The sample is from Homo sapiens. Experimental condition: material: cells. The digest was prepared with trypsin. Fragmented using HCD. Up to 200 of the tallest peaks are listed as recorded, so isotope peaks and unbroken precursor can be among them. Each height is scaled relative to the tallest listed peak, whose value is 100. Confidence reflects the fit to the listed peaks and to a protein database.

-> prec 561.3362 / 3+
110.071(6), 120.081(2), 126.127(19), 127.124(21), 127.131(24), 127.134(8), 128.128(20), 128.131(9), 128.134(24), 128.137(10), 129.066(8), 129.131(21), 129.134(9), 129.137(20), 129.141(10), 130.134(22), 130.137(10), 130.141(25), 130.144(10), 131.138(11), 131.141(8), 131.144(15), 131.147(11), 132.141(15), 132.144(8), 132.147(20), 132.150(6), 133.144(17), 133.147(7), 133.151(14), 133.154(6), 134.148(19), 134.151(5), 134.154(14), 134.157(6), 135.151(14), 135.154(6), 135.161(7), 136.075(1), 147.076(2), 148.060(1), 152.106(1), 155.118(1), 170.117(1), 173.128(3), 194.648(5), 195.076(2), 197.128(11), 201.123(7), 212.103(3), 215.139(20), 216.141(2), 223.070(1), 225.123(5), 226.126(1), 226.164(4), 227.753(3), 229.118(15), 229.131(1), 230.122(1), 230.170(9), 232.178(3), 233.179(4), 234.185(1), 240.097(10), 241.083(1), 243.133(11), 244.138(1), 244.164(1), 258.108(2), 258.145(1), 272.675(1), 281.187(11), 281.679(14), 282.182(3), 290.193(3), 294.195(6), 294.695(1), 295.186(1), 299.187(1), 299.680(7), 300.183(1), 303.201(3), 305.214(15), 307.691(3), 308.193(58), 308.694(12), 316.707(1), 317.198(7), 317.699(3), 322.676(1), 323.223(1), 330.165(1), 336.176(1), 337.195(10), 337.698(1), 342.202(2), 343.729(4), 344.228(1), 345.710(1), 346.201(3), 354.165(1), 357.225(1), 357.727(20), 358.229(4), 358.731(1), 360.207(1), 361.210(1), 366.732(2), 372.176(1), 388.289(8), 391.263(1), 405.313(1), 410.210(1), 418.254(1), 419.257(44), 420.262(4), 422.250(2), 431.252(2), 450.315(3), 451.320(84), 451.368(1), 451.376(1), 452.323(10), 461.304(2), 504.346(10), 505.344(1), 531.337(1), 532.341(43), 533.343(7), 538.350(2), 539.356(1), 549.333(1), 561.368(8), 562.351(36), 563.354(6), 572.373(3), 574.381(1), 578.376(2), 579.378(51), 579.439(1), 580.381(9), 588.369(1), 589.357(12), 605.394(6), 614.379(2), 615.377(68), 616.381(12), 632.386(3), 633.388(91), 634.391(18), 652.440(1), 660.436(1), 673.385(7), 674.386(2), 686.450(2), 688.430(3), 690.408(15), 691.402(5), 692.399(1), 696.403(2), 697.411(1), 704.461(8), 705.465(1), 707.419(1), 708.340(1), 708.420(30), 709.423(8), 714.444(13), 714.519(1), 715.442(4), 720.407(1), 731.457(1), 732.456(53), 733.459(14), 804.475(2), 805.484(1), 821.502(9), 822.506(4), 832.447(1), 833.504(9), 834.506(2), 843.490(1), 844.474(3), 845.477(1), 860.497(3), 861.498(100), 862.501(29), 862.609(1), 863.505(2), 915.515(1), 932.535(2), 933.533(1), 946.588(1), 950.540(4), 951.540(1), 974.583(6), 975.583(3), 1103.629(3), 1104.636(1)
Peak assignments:
126.127	tag reporter
127.124	tag reporter
127.131	tag reporter
127.134	tag reporter
128.128	tag reporter
128.131	tag reporter
128.134	tag reporter
128.137	tag reporter
129.131	tag reporter
129.134	tag reporter
129.137	tag reporter
129.141	tag reporter
130.134	tag reporter
130.137	tag reporter
130.141	tag reporter
130.144	tag reporter
131.138	tag reporter
131.141	tag reporter
131.144	tag reporter
131.147	tag reporter
132.141	tag reporter
132.144	tag reporter
132.147	tag reporter
132.150	tag reporter
133.144	tag reporter
133.147	tag reporter
133.151	tag reporter
133.154	tag reporter
134.148	tag reporter
134.151	tag reporter
134.154	tag reporter
134.157	tag reporter
135.151	tag reporter
135.154	tag reporter
135.161	tag reporter
173.128	internal-TV-CO
197.128	internal-LT-H2O
201.123	internal-TV
215.139	internal-LT
216.141	internal-LT 13C
225.123	internal-EL-H2O
226.126	internal-EL-H2O 13C
226.164	y1^2
229.118	internal-VE
230.122	internal-VE 13C
240.097	internal-EQ-H2O
243.133	internal-EL
244.138	internal-EL 13C
258.108	internal-EQ
281.679	y2-NH3^2
282.182	y2-NH3^2 13C
290.193	y2^2
305.214	cleaved tag
330.165	internal-TVE
342.202	internal-VEL
345.710	y3-H2O^2
346.201	y3-NH3^2
354.165	internal-ELE-H2O
372.176	internal-ELE
391.263	a1
419.257	b1
420.262	b1 13C
451.320	y1
452.323	y1 13C
504.346	a2
532.341	b2
533.343	b2 13C
561.368	y2-H2O
579.378	y2
580.381	y2 13C
605.394	a3
615.377	b3-H2O
616.381	b3-H2O 13C
633.388	b3
634.391	b3 13C
690.408	y3-H2O
704.461	a4
705.465	a4 13C
708.420	y3
709.423	y3 13C
714.444	b4-H2O
715.442	b4-H2O 13C
732.456	b4
733.459	b4 13C
804.475	y4-NH3
805.484	y4-NH3 13C
821.502	y4
822.506	y4 13C
833.504	a5
834.506	a5 13C
843.490	b5-H2O
844.474	b5-NH3
845.477	b5-NH3 13C
861.498	b5
862.501	b5 13C
863.505	b5 13C2
932.535	y5-H2O
933.533	y5-H2O 13C
946.588	a6
950.540	y5
951.540	y5 13C
974.583	b6
975.583	b6 13C
1103.629	b7
1104.636	b7 13C
Suggested sequence: [TMTpro]-NLTVELEQK[TMTpro] - very high
Modifications: a TMTpro tag on the N-terminus and a TMTpro tag on K9; Formula: C62[13C]14H130N14[15N]4O23; Monoisotopic mass: 1680.9907 Da; Precursor mass error: -2.4 ppm; Share of listed intensity explained: 80%; From protein: Centromere protein F (CENPF, P49454); Location: 2560-2568; Protein's organism: Homo sapiens; Precursor neutral mass: 1680.987 Da